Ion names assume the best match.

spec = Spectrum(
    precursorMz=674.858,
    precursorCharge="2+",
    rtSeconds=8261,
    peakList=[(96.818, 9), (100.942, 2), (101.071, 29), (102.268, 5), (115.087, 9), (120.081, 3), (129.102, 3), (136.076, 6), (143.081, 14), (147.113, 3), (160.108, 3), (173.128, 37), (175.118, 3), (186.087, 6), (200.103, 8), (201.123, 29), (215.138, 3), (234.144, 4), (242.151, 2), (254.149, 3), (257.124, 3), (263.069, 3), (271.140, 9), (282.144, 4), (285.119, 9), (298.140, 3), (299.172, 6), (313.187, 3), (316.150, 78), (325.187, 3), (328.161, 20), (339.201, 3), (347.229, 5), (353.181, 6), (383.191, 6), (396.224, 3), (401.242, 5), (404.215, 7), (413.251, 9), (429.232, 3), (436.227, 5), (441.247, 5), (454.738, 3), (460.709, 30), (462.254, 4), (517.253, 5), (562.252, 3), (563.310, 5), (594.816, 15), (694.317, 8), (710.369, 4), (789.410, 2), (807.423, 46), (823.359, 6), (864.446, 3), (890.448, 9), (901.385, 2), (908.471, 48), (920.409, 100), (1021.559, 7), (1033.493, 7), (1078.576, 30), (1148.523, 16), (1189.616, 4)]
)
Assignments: 908.47 y8, 807.42 y7, 1078.58 y10, 101.07 immonium Q, 328.16 b4, 594.82 y11-H2O++, 143.08 b2, 271.14 b3, 413.25 a5, 115.09 a2, 404.22 y7++, 1021.56 y9, 299.17 internal-QGI, 441.25 b5, 347.23 y3, 234.14 y2, 1189.62 y11-NH3, 462.25 y4, 710.37 y6, 129.10 y1-H2O, 454.74 y8++, 147.11 y1, 257.12 internal-AQG, 120.08 immonium F, 789.41 y7-H2O
First choice: AAQGITPFTDLSK
Posterior probability: 99%
Modifications: none; Calculated mass: 1347.7034 Da; Intensity explained: 40%; Bonds covered: 10 of 12
Looks chimeric with: SLDLPEEENFR (2+), giving 175.12 y1, 201.12 b2, 316.15 b3, 429.23 b4, 436.23 y3, 694.32 y5, 823.36 y6, 920.41 y7, 1033.49 y8, 1148.52 y9

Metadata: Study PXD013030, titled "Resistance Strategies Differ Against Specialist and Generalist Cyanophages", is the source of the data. Sample conditions: organism: Synechococcus; treatment: uninfected. Proteins were digested with trypsin. The instrument in this experiment was Q Exactive; ions were fragmented by HCD.